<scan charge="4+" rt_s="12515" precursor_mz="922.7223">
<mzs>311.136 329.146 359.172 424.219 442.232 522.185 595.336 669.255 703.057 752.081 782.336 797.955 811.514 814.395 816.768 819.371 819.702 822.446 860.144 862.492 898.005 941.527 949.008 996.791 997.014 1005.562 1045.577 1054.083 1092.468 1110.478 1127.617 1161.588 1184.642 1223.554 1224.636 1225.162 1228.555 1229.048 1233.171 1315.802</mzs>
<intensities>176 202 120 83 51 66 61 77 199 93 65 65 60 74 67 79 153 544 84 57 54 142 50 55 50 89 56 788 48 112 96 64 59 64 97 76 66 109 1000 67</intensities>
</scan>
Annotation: 797.955 = y15^2+, 898.005 = y17^2+, 941.527 = y18^2+, 1005.562 = y19^2+, 1054.083 = y20^2+, 703.057 = y20^3+, 1127.617 = y21^2+, 752.081 = y21^3+, 1184.642 = y22^2+, 1233.171 = y23^2+, 822.446 = y23^3+, 860.144 = y24^3+, 329.146 = b3, 442.232 = b4, 1110.478 = b9, 1223.554 = b10, 1045.577 = y20-NH3^2+, 311.136 = b3-H2O, 424.219 = b4-H2O, 1092.468 = b9-H2O, 359.172 = internal PNF, 522.185 = internal DYNE
Candidates:
1. EAQIFDYNEIPNFPQSTVQGHAGRLVFGLLNGR, probability 0.90
Chemical formula: C166H251N47O49 | Calculated monoisotopic mass: 3686.8594 Da | Precursor error: +0.2 ppm | Matched intensity: 76% | Backbone bonds with an ion: 11 of 32 | Observed mass: 3686.860 Da

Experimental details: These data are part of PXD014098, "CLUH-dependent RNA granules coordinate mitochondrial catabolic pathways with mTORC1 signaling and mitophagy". Source organism: Mus musculus. Sample conditions: material: primary hepatocytes; genotype: liver-specific Cluh knockout. Enzyme used for proteolysis: trypsin. Peptides were fragmented with HCD and the spectra were recorded on Q Exactive.